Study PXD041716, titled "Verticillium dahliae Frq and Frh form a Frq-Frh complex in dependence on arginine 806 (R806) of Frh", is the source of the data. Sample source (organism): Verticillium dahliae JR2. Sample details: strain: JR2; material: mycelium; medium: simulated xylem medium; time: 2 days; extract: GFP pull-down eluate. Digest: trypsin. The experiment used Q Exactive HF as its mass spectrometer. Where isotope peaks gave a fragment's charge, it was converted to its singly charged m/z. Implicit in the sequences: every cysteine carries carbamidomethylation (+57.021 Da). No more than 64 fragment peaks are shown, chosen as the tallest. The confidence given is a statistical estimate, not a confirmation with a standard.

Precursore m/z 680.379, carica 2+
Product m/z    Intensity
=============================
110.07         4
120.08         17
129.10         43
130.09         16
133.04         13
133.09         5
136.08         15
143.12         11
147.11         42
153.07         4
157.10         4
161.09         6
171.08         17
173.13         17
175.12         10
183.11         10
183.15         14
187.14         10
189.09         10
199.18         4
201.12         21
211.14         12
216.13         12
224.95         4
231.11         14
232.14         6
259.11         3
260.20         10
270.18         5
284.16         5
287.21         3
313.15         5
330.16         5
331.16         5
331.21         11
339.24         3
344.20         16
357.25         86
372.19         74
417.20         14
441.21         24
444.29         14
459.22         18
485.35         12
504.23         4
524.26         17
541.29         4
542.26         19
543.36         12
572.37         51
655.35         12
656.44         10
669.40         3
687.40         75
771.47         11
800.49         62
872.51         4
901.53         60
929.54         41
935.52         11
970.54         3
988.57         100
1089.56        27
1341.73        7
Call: [-17.0265]-QFLSTLDSKPIK (confidence 0.99)
Modifications: cyclisation to pyroglutamate on the N-terminus; Calculated monoisotopic mass: 1358.7446 Da; Explained intensity: 77%; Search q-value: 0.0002
Explained peaks:
120.08	imm(F)
129.10	y1-H2O
130.09	y1-NH3
147.11	y1
161.09	int. ST-CO
171.08	int. ST-H2O
173.13	int. LS-CO
183.11	int. LS-H2O
183.15	int. PI-CO
189.09	int. ST
201.12	int. LS
211.14	int. PI
216.13	int. SK
231.11	a2
259.11	b2
260.20	y2
313.15	int. DSK-H2O
330.16	int. TLD
331.16	int. DSK
339.24	y3-H2O
344.20	a3
357.25	y3
372.19	b3
417.20	int. STLD
441.21	b4-H2O
459.22	b4
485.35	y4
542.26	b5-H2O
572.37	y5
655.35	b6-H2O
669.40	y6-H2O
687.40	y6
800.49	y7
901.53	y8
988.57	y9